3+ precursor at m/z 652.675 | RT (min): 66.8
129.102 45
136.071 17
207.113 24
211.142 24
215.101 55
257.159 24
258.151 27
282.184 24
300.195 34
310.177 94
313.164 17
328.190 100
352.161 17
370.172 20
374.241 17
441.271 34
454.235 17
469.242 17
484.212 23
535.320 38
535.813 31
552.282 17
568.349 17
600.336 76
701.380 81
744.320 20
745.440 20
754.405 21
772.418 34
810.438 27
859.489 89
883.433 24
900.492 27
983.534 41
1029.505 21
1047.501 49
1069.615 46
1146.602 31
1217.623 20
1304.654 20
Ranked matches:
#1 [Acetyl]-ATLIGGPSAVM[Oxidation]QATPEVQK | firm, 99%
Cleavages seen: 12 of 18
Fragment annotation:
mz,ion
374.241,y3
600.336,y5
701.380,y6
772.418,y7
900.492,y8
1047.501,y9
1146.602,y10
1217.623,y11
1304.654,y12
215.101,b2
328.190,b3
441.271,b4
810.438,b9
129.102,y1-H2O
257.159,y2-H2O
754.405,y7-H2O
1029.505,y9-H2O
310.177,b3-H2O
300.195,a3

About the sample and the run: The sample originates from Cyprinus carpio. The sample: material: skin mucus; treatment: Ichthyophthirius multifiliis exposure by cohabitation; time: 1 day post-exposure; group: exposed 1 day. Digest: trypsin. Mass spectrometer used: TripleTOF 5600.